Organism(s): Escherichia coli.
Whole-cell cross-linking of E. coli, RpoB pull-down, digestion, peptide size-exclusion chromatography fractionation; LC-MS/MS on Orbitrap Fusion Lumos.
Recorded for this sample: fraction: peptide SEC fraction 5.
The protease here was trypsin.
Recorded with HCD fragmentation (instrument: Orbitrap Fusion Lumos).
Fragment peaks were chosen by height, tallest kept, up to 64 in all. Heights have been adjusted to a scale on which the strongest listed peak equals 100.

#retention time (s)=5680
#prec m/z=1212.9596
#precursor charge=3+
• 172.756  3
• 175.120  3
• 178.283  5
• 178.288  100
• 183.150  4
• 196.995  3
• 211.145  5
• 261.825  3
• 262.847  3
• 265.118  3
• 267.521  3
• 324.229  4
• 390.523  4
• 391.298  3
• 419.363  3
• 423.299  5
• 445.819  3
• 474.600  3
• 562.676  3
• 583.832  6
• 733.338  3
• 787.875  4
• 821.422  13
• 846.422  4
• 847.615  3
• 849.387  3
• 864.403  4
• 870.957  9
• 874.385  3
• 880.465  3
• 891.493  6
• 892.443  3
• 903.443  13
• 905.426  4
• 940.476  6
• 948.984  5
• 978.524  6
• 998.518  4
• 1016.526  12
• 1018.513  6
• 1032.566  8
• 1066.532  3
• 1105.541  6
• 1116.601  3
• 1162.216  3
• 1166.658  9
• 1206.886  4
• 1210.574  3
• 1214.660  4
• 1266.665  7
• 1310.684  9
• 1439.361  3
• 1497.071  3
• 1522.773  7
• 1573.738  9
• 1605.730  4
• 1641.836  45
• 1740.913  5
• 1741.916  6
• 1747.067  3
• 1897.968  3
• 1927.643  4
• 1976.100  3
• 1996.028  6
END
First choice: LMMSTNNILSPANGEPIIVPSQDVVLGLYYMTR (prob. 90%)
Mods: none
Backbone bonds with an ion: 12 of 32
Protein: DNA-directed RNA polymerase subunit beta' (rpoC, P0A8T8)
Protein's organism: Escherichia coli
Termini: one end was not made by the enzyme
Order not fixed by the main ion series: L1-I8, P11-E15, P16-I18, P20-D23, Y29-T32
Fragment assignments: y(1) at 175.120, int. PII at 324.229, int. PIIV at 423.299, y(5) at 733.338, y(14)++ at 821.422, y(6) at 846.422, y(15)++ at 870.957, y(7) at 903.443, b(8) at 905.426, y(8)-H2O at 998.518, y(8) at 1016.526, b(9) at 1018.513, y(18)++ at 1032.566, b(10) at 1105.541, y(20)-H2O++ at 1116.601, y(10) at 1214.660, y(23)++ at 1266.665, b(15) at 1573.738, y(14) at 1641.836, y(15) at 1740.913, y(15) isotope at 1741.916, b(19) at 1996.028